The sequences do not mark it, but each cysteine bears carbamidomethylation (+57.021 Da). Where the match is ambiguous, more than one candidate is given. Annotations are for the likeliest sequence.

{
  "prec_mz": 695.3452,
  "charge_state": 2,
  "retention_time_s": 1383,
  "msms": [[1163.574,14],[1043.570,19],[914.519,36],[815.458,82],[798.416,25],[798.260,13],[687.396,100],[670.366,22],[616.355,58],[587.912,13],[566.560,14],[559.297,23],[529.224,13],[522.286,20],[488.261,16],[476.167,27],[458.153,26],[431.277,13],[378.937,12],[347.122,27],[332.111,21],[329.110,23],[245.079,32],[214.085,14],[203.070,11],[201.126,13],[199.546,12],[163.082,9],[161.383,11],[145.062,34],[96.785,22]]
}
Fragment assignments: b2 145.062; internal-SD 203.070; b3-H2O 214.085; internal-DE 245.079; b4-H2O 329.110; internal-SDE 332.111; b4 347.122; y3 431.277; b5-H2O 458.153; b5 476.167; y9++ 522.286; y5 616.355; y6-NH3 670.366; y6 687.396; y7 815.458; y8 914.519; y9 1043.570
Likeliest peptide: SGSDEVQAGQQRK [confident, 99%]
Mods: none
Error: +8.2 ppm
Explained intensity: 73%
Backbone bonds with an ion: 7 of 12
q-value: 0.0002
From protein: Complement C3 (C3, P01027)
Residues: 1571-1583
Taxon: Mus musculus

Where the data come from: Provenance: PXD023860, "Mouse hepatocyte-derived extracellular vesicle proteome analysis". Sample organism: Mus musculus. Sample details: strain: AML12; material: extracellular vesicles from hepatocyte conditioned medium; genotype: wild type; medium: serum-free medium; time: 48 h conditioning; extract: ultracentrifugation EV pellet. Protein digestion was performed with trypsin. MS used: Q Exactive.